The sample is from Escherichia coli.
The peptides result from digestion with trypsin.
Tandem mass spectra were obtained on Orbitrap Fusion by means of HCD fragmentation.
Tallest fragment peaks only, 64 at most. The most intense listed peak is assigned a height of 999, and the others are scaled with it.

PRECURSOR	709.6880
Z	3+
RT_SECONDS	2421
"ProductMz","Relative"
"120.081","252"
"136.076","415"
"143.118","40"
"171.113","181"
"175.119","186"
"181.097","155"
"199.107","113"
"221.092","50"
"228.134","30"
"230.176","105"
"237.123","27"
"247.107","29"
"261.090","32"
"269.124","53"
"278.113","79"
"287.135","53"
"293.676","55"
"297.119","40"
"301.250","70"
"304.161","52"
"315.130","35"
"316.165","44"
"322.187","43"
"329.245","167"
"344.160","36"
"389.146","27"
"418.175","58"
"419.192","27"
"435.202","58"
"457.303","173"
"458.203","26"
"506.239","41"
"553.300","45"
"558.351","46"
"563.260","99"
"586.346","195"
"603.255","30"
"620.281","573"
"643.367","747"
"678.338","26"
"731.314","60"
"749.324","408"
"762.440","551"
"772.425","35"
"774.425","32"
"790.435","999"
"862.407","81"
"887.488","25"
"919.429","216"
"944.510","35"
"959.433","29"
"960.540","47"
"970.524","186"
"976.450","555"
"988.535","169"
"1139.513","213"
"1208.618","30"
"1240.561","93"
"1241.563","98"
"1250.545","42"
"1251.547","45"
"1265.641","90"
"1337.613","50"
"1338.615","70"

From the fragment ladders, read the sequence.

At charge 3+, a precursor m/z of 709.6880 gives a neutral mass of 2126.042 Da.

For the y series, read from the C-terminus and start from water plus a proton (19.018):
y1 175.119: +156.101 = R
y2 304.161: +129.042 = E
y3 435.202: +131.041 = M
y4 506.239: +71.037 = A
y5 563.260: +57.021 = G
y6 620.281: +57.021 = G
y7 749.324: +129.043 = E
y8 862.407: +113.083 = L/I
y9 919.429: +57.022 = G
y10 976.450: +57.021 = G
y11 1139.513: +163.063 = Y
y12 1240.561: +101.048 = T
y13 1337.613: +97.052 = P
Last y ion to MH+: 789.44 = an unresolved gap

b ions: N-terminus first, starting mass one proton (1.007):
b? 643.367: +642.360 = an unresolved gap
b? 790.435: +147.068 = F
b? 887.488: +97.053 = P
b? 988.535: +101.047 = T
b? 1208.618: +220.083 = a gap that may be G + Y (this step gives no order)
b? 1265.641: +57.023 = G

Partial sequence: <gap 642.360>FPTYGGLEGGAMER. L is written for L/I.

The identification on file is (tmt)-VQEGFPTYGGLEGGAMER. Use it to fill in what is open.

642.360 = (tmt)-VQEG (calculated 642.354)
Its calculated mass is 2126.031 Da, and the precursor gives 2126.042.

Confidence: 99%
Annotation: 790.44 (b(5)); 643.37 (b(4)); 620.28 (y(6)); 976.45 (y(10)); 136.08 (Y immonium); 749.32 (y(7)); 120.08 (F immonium); 919.43 (y(9)); 1139.51 (y(11)); 175.12 (y(1)); 970.52 (b(7)-H2O); 171.11 (internal-GL); 988.54 (b(7)); 181.10 (internal-PT-H2O); 199.11 (internal-PT); 563.26 (y(5)); 1241.56 (y(12) iso1); 1240.56 (y(12)); 1265.64 (b(10)); 862.41 (y(8)); 278.11 (internal-YGG); 1338.62 (y(13) iso1); 731.31 (y(7)-H2O); 435.20 (y(3)); 418.18 (y(3)-NH3); 287.14 (y(2)-NH3); 304.16 (y(2)); 221.09 (internal-YG); 1337.61 (y(13)); 960.54 (a(7)); 506.24 (y(4)); 143.12 (internal-GL-CO); 297.12 (internal-QEG-H2O); 772.43 (b(5)-H2O); 315.13 (internal-QEG); 261.09 (internal-ME); 228.13 (internal-GGL); 603.26 (y(6)-NH3); 1208.62 (b(9)); 959.43 (y(10)-NH3); 419.19 (internal-PTYG); 389.15 (internal-GAME); 887.49 (b(6))